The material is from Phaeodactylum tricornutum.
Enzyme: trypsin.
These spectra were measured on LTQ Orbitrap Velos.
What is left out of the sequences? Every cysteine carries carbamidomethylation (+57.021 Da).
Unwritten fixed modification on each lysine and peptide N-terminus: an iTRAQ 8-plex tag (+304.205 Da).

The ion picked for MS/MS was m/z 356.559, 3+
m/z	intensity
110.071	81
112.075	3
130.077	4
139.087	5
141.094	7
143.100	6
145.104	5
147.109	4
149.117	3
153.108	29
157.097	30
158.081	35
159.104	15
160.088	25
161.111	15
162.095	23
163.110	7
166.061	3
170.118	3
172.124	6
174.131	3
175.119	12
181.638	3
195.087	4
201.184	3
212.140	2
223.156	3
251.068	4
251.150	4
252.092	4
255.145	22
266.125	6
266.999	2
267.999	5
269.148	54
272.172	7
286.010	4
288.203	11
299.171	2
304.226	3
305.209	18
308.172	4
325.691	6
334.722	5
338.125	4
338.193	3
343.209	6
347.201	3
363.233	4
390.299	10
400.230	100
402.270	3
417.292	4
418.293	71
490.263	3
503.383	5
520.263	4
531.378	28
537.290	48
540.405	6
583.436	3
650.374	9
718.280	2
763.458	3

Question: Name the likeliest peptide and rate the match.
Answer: ILHGAPR - confident

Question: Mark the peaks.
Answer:
- 110.07: imm(H)
- 175.12: y1
- 195.09: HG internal
- 223.16: LH-CO internal
- 251.15: LH internal
- 255.15: y2-NH3
- 266.13: HGA internal
- 269.15: y5++
- 272.17: y2
- 308.17: LHG internal
- 325.69: y6++
- 334.72: b3++
- 343.21: y3
- 363.23: b4++
- 390.30: a1
- 400.23: y4
- 418.29: b1
- 503.38: a2
- 520.26: y5-NH3
- 531.38: b2
- 537.29: y5
- 650.37: y6